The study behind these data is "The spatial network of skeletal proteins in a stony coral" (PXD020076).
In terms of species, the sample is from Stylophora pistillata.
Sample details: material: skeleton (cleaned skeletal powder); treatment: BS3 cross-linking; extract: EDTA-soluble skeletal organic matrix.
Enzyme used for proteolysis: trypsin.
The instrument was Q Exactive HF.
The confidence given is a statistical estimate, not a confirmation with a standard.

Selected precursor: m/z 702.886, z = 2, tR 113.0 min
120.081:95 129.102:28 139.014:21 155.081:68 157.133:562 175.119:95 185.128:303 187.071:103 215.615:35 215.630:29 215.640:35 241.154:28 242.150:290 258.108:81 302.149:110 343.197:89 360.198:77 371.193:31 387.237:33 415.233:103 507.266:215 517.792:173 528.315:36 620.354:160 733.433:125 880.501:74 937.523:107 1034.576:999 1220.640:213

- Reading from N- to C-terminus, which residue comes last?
  Arginine, i.e. R.

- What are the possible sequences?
  AIGEPGFLIFANR, 0.99

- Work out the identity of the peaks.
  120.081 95 F immonium
129.102 28 none
139.014 21 none
155.081 68 internal-PG
157.133 562 a2
175.119 95 y1
185.128 303 b2
187.071 103 internal-GE
215.615 35 none
215.630 29 none
215.640 35 none
241.154 28 none
242.150 290 b3
258.108 81 none
302.149 110 internal-PGF
343.197 89 a4
360.198 77 y3
371.193 31 b4
387.237 33 none
415.233 103 internal-PGFL
507.266 215 y4
517.792 173 y9 2+
528.315 36 internal-PGFLI
620.354 160 y5
733.433 125 y6
880.501 74 y7
937.523 107 y8
1034.576 999 y9
1220.640 213 y11

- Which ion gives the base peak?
  Assignment for m/z 1034.576: y9, i.e. the last 9 residues (PGFLIFANR), charge 1+.

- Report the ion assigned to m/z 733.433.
  m/z 733.433 corresponds to y6, i.e. the last 6 residues (LIFANR), charge 1+.

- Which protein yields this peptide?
  Very low-density lipoprotein receptor (Vldlr, A0A2B4RP27), residues 432 to 444.